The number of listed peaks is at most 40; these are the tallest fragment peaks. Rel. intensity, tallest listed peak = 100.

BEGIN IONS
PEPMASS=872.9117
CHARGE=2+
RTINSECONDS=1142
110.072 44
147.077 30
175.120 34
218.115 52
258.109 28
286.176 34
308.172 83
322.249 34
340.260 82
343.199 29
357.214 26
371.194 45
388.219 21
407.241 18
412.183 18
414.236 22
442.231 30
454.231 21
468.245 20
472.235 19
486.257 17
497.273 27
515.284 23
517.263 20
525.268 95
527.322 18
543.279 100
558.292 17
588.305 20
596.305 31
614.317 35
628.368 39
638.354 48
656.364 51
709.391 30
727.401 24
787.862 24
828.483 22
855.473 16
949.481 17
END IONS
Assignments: 175.120: y1, 949.481: y8, 787.862: y13(2+), 308.172: b3, 407.241: b4, 110.072: imm(H)
First choice: LGHVNC[Carbamidomethyl]DVEQSIMSR
Est. probability: 0.90
Chemical formula: C70H117N23O25S2
Monoisotopic mass: 1743.8032 Da
Precursor error: +3.2 ppm
Share of listed intensity explained: 16%
Bonds covered: 5 of 14
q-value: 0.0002
Species: Arabidopsis thaliana
Order taken from the database: L1-G2, N5-D7, V8-S14

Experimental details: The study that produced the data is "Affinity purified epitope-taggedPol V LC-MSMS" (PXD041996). The sample derives from Arabidopsis thaliana. RNA polymerase V was affinity purified from an Arabidopsis thaliana T87 cell line stably expressing FLAG-tagged NRPE1 and analysed by LC-MS/MS to confirm its subunit composition, supporting a cryo-EM structure of the Pol V elongation complex bound to KTF1. A single run was acquired. The sample: strain: T87 cell line; material: cultured cells; genotype: stably expressing 3xFLAG-10xHis-NRPE1 and GFP; extract: anti-FLAG affinity purified Pol V complex; medium: JPL3 medium. The proteins had been digested by trypsin. MS instrument: Q Exactive | fragmentation: HCD.